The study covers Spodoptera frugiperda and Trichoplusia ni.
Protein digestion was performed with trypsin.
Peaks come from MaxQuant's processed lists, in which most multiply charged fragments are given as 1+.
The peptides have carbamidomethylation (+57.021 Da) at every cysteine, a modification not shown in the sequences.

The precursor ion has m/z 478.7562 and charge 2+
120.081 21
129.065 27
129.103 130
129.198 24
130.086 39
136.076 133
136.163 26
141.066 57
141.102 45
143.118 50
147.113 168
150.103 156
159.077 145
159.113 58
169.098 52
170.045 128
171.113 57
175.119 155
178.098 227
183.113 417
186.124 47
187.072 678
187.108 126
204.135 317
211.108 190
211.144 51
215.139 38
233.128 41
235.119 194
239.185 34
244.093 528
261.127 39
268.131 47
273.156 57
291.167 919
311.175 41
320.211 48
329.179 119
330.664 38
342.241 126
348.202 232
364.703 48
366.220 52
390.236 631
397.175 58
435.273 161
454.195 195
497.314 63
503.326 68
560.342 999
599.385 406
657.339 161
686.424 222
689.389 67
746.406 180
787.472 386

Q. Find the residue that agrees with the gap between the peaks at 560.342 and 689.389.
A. Delta = 129.047; match: glutamate (E) (residue mass 129.043).

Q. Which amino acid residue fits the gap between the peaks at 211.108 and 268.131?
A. With a residue mass of 57.021, glycine (G) matches the gap of 57.023.

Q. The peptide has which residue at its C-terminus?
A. It is lysine (K).

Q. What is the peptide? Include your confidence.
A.
1. [Gln->pyro-Glu]-QVGEGIVSGK | confident, 99%

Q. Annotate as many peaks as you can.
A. {"129.103": "y1-H2O", "130.086": "y1-NH3", "143.118": "internal GI-CO", "147.113": "y1", "159.077": "internal GE-CO", "171.113": "internal GI", "183.113": "a2", "186.124": "y2-H2O", "187.072": "internal GE", "187.108": "y2-NH3", "204.135": "y2", "211.108": "b2", "244.093": "internal GEG", "268.131": "b3", "273.156": "y3-H2O", "291.167": "y3", "364.703": "y8-H2O^2", "390.236": "y4", "397.175": "b4", "454.195": "b5", "503.326": "y5", "560.342": "y6", "689.389": "y7", "746.406": "y8"}

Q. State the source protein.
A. Aldose 1-epimerase (LOC113500021, A0A7E5W734, Trichoplusia ni), residues 232 to 241.

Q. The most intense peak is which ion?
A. It is y6 at m/z 560.342: the last 6 residues (GIVSGK), charge 1+.

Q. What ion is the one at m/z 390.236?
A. m/z 390.236 = y4; the last 4 residues (VSGK), charge 1+.